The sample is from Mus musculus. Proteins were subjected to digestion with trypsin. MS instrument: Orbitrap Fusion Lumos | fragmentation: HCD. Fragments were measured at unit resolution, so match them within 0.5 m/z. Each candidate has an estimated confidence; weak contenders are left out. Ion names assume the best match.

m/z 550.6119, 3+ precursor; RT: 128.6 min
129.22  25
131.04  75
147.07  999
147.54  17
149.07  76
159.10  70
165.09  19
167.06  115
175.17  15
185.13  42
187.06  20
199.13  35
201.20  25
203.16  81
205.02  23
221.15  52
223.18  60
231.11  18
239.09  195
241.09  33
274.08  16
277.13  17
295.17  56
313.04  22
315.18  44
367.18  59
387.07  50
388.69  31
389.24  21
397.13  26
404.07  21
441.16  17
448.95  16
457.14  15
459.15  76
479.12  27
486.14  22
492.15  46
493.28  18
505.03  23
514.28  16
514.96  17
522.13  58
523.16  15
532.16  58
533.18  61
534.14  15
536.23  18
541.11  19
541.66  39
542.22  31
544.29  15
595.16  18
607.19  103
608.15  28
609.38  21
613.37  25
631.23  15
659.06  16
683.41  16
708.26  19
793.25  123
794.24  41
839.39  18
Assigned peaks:
147.07,y1
492.15,y4
607.19,y5
793.25,y6
199.13,a2
159.10,W immonium
493.28,y4 isotope
608.15,y5 isotope
794.24,y6 isotope
Leading candidate: LLTEISSLWDGC[Carbamidomethyl]QK
Certainty: strong, 90%
Theoretical neutral mass: 1648.8131 Da | Matched intensity: 43% | Cleavages seen: 4 of 13 | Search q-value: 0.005 | Protein match: Midasin (Mdn1, A2ANY6) | Protein positions: 4172-4185 | Protein's organism: Mus musculus | Neutral mass: 1648.814 Da | Residues whose order the peaks leave open: L1-L8, G11-Q13